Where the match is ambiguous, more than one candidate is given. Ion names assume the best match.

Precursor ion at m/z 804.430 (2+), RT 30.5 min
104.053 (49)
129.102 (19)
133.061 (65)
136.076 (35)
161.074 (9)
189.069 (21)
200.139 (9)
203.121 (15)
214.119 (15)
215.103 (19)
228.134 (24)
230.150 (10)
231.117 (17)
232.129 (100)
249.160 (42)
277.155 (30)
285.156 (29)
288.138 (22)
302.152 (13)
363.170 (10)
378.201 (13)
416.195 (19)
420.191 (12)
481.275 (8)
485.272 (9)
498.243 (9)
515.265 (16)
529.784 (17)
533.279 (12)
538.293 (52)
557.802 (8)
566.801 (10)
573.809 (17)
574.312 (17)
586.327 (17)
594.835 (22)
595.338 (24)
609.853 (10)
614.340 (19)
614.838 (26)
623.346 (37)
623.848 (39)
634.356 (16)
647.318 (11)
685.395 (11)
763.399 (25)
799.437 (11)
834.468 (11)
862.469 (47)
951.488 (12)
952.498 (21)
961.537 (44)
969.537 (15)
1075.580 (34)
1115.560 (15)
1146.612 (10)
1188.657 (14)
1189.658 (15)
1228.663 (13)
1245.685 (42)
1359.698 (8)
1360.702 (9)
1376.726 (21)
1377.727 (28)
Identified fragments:
133.061	y1 +N
232.129	y2 +V
363.170	y3 +M
420.191	y4 +G
533.279	y5 +L
647.318	y6 +N
277.155	b2 +YL
378.201	b3 +T
634.356	b5 +KQ
763.399	b6 +E
862.469	b7 +V
961.537	b8 +V
481.275	b8^2+
1075.580	b9 +N
538.293	b9^2+
1188.657	b10 +L
594.835	b10^2+
1245.685	b11 +G
623.346	b11^2+
1376.726	b12 +M
214.119	y2-18
215.103	y2-17
529.784	b9-17^2+
586.327	b10-17^2+
1228.663	b11-17
614.340	b11-18^2+
614.838	b11-17^2+
1359.698	b12-17
249.160	a2
834.468	a7
161.074	int. GM-28
189.069	int. GM
200.139	int. NL-28
203.121	int. MV-28
228.134	int. NL
230.150	int. TK
231.117	int. MV
285.156	int. NLG
288.138	int. GMV
302.152	int. LGM
416.195	int. NLGM
485.272	int. KQEV
104.053	immonium M
136.076	immonium Y
595.338	b10^2+ 13C
623.848	b11^2+ 13C
1189.658	b10 13C
1360.702	b12-17 13C
1377.727	b12 13C
Match: YLTKQEVVNLGMVN (prob. 0.99)
Modifications: none
Chemical formula: C71H118N18O22S
Calculated monoisotopic mass: 1606.8389 Da
Protein match: RNA-binding S4 domain protein (Celly_0830, F0RCX5)
Protein positions: 263-276
Measured neutral mass: 1606.845 Da
Order not fixed by the main ion series: Y1-L2, K4-Q5

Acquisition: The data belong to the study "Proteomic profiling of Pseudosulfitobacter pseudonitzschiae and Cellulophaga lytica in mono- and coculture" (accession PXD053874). Species listed for the study: Cellulophaga lytica and Pseudosulfitobacter pseudonitzschiae. Conditions of this sample: material: cells from agar colonies; medium: RMAR agar (1.2% agar). Digestion was done with trypsin. The spectra come from Orbitrap Exploris 480, and fragmentation was by HCD.